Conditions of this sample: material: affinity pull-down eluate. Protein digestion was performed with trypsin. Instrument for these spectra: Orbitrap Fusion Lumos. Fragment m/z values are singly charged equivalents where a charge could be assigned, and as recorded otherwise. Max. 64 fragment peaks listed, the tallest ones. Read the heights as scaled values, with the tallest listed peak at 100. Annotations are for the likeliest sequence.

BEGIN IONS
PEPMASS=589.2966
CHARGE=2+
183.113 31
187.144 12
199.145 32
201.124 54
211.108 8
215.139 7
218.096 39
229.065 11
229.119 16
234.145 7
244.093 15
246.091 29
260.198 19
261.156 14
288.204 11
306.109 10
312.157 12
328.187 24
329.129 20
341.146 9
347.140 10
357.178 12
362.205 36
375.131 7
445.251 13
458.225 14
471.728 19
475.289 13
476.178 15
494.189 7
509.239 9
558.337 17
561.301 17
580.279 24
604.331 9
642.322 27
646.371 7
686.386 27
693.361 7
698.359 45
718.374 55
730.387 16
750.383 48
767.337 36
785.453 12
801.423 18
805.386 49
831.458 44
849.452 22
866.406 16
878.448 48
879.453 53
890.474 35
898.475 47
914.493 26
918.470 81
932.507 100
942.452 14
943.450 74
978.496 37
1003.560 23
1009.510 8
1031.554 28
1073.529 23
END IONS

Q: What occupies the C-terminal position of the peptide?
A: K, that is, lysine.

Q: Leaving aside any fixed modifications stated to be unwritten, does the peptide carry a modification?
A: Negative.

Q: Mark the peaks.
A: a2 218.096, b2-NH3 229.065, b2 246.091, y2 261.156, b3-H2O 329.129, b3 347.140, internal INE 357.178, y3 362.205, internal TINE 458.225, y4 475.289, y5 604.331, y6 718.374, y7 831.458, y8-H2O 914.493, y8 932.507

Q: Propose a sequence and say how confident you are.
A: NMTINEITNK
Chance of being right: 0.99

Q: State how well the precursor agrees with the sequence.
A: The deviation from the calculated m/z of 589.2977 is -1.9 ppm.

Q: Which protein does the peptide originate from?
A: Cytoplasmic tRNA 2-thiolation protein 2 (NCS2, P53923), residues 321 to 330.